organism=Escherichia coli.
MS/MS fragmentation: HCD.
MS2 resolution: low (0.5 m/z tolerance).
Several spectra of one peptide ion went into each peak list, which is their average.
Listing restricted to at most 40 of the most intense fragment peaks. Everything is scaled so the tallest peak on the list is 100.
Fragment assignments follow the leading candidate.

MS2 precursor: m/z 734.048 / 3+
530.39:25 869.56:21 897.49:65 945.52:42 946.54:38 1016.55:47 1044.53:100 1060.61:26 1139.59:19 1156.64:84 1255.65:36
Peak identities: 530.39: y4, 869.56: y14-H2O²⁺ or a8, 897.49: b8, 945.52: y7, 1044.53: b9, 1139.59: y9-NH3, 1156.64: y9, 1255.65: b11
Possible identities:
#1 AEFPRPQAFPNWQTLELR [0.60]